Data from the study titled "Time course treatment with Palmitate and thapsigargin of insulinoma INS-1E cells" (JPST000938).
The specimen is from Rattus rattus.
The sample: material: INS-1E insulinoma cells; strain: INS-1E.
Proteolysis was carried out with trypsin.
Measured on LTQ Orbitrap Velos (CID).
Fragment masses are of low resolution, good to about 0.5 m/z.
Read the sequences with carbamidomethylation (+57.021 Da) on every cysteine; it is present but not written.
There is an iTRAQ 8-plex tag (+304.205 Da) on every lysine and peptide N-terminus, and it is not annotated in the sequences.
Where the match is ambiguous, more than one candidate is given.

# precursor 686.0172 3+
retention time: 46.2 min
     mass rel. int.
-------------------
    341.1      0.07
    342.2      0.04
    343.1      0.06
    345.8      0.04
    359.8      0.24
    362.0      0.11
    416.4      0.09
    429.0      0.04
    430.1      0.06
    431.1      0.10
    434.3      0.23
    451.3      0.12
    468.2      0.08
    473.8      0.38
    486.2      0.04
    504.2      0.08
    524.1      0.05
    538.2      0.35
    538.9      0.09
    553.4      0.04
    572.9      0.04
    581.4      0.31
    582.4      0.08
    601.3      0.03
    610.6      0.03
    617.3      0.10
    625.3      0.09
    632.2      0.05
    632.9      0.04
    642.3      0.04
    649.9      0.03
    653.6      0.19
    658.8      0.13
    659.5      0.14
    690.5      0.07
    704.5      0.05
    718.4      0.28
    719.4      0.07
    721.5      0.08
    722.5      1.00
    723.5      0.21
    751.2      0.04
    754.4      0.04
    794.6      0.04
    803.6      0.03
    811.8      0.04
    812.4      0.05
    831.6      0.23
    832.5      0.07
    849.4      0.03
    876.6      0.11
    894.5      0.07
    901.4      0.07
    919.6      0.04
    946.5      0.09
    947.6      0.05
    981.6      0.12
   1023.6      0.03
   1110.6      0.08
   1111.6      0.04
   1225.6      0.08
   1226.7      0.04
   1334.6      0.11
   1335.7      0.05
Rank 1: EFHLN[Deamidated]ESGDPSSK
Match confidence: 0.98
Share of listed intensity explained: 71%
Bond coverage: 10 of 12
Observed mass: 2055.030 Da
Order taken from the database: G8-D9
Assigned peaks:
* 722.5 = y4
* 473.8 = b5^2
* 538.2 = b6^2
* 581.4 = b2
* 718.4 = b3
* 359.8 = b3^2
* 831.6 = b4
* 434.3 = b1
* 723.5 = y4 13C
* 658.8 = b9-H2O^2
* 981.6 = y7
* 451.3 = y1
* 362.0 = y4^2
* 1334.6 = b9
* 416.4 = b4^2
* 946.5 = b5
* 625.3 = y3
* 1110.6 = y8
* 582.4 = b2 13C
* 1225.6 = y9
* 719.4 = b3 13C
* 690.5 = a3
* 832.5 = b4 13C
* 894.5 = y6
* 704.5 = y4-H2O
* 947.6 = b5 13C
* 1335.7 = b9 13C
* 553.4 = a2
* 1111.6 = y8 13C
* 572.9 = b7-H2O^2
* 1226.7 = y9 13C
* 601.3 = b8-H2O^2